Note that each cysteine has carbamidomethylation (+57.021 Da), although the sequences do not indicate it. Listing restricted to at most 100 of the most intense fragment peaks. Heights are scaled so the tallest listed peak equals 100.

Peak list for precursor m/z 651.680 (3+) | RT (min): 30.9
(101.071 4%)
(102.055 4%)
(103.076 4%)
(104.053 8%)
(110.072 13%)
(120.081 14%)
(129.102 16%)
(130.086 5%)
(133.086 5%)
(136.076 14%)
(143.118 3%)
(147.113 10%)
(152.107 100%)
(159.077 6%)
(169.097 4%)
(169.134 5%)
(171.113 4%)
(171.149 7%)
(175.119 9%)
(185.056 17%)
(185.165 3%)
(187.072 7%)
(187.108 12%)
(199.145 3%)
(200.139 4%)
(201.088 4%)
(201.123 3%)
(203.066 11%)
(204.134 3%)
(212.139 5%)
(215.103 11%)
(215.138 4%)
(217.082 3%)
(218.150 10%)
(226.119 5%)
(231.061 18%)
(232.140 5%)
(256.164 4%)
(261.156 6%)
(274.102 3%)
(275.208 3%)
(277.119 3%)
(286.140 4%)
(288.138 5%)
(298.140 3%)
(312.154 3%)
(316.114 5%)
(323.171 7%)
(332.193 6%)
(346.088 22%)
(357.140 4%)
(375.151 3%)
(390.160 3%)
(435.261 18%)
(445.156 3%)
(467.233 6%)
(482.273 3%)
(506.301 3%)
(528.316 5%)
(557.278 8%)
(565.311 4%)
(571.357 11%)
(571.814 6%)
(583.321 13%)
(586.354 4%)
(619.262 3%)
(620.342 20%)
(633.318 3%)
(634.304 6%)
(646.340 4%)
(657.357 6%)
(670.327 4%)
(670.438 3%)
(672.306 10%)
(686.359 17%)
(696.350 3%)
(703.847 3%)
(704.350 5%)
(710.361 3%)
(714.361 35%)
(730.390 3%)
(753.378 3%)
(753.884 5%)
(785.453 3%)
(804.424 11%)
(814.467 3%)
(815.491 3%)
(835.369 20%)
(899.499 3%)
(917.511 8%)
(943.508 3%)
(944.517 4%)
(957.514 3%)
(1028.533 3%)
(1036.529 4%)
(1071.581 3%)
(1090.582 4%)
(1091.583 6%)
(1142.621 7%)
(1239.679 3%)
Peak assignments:
147.113: y1 +K
204.134: y2 +G
261.156: y3 +G
332.193: y4 +A
528.316: y5 +K[Crotonyl]
657.357: y6 +E
804.424: y7 +F
917.511: y8 +L
1142.621: y10 +PQ
571.814: y10++
1239.679: y11 +P
620.342: y11++
482.273: b4
583.321: b5 +T
714.361: b6 +M
1036.529: b9 +PPQ
129.102: y1-H2O
130.086: y1-NH3
187.108: y2-NH3
899.499: y8-H2O
1028.533: y9-NH3
120.081: b2-NH3++
565.311: b5-H2O
696.350: b6-H2O
323.171: int(PPQ)
101.071: immonium Q
102.055: immonium E
104.053: immonium M
Peptide: RVPETMPPQLFEK[Crotonyl]AGGK - confident, 99%
Elemental formula: C88H141N23O25S
Theoretical neutral mass: 1952.0190 Da
Bond coverage: 12 of 16
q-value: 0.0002
Protein's organism: Escherichia coli

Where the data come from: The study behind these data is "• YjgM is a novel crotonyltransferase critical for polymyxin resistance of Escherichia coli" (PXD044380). The material is from Escherichia coli. Recorded for this sample: material: whole-cell protein; genotype: wild type; extract: crotonyl-lysine peptide enrichment. Protease used: trypsin. These are HCD spectra acquired on Q Exactive.